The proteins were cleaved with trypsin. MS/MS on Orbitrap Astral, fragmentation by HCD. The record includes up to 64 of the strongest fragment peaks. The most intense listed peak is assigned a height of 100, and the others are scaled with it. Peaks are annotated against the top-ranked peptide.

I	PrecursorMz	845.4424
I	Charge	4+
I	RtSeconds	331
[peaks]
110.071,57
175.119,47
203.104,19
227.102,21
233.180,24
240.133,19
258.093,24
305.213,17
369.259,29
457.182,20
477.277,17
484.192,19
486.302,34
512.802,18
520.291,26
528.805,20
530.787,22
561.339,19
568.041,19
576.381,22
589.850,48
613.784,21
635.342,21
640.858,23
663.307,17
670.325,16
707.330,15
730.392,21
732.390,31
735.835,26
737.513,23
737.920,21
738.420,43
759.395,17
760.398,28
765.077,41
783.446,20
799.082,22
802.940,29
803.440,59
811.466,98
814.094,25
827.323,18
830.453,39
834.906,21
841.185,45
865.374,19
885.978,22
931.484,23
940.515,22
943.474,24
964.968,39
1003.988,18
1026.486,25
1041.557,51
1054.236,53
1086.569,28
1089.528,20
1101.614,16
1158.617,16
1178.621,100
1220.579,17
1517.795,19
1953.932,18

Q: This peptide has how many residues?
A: 25 residues in total.

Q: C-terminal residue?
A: R (arginine).

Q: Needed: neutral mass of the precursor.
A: Using (m/z − 1.00728) × 4, the mass is 3377.740 Da.

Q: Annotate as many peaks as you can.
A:
* 175.119 = y1 +R
* 486.302 = y4 +PLT
* 811.466 = y7 +PVE
* 940.515 = y8 +E
* 1041.557 = y9 +T
* 1178.621 = y10 +H
* 1517.795 = y13 +PEL
* 759.395 = y13++
* 737.513 = b1 +(tmtpro)-K(tmtpro)
* 369.259 = b1++
* 561.339 = b5++
* 589.850 = b6++ +G
* 738.420 = b9++ +PEA
* 802.940 = b10++ +E
* 931.484 = b12++ +PC(cam)
* 943.474 = y16-H2O++
* 841.185 = prec-NH3++++
* 227.102 = int(PE)
* 110.071 = imm H
* 305.213 = intact tag

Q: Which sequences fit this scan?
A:
- (tmtpro)-K(tmtpro)PEASGPEAEPC(cam)PELHTEPVEPLTR (0.99)

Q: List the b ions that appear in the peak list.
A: b1, b5, b6, b9, b10 and b12.

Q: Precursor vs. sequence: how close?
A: The expected m/z is 845.4428, making the error -0.5 ppm.

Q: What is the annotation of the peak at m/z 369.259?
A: The peak at m/z 369.259 comes from b1++, that is, the first residue (K), charge 2+.

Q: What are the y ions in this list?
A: y1, y4, y7, y8, y9, y10 and y13.